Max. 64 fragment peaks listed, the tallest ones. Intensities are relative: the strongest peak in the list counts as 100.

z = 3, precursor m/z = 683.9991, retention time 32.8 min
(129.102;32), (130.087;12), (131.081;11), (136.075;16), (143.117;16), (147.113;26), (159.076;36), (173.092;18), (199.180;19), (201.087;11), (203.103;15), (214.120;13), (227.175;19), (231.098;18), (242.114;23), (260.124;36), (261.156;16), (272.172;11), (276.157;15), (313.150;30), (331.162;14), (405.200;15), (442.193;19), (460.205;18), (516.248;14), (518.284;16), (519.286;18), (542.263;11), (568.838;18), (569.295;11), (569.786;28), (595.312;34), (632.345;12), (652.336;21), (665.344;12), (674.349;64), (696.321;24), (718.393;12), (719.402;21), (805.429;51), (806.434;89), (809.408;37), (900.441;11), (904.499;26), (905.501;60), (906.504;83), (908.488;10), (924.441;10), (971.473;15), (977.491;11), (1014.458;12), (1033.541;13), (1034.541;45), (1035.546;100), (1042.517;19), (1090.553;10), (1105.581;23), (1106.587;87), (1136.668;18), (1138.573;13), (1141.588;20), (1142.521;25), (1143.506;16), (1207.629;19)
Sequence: LVDH[+57.0215]VYDDQVIDSM[+15.9949]TVK, probability 15% / [+57.0215]-LVDHVYDDQVIDSM[+15.9949]TVK, probability 15%
Same sequence; the site is what is uncertain.
Explained peaks, assuming the first: {"129.102": "y1-H2O", "130.087": "y1-NH3", "136.075": "immonium Y", "147.113": "y1", "405.200": "y7++", "696.321": "y6", "809.408": "y7", "908.488": "y8", "1014.458": "b8", "1142.521": "b9"}

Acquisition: Derived from Scophthalmus maximus. Experimental condition: material: liver lipid droplets; time: 48 hours post-injection; treatment: PBS injection (control). The protease here was trypsin. Data were collected with HCD fragmentation on Q Exactive HF.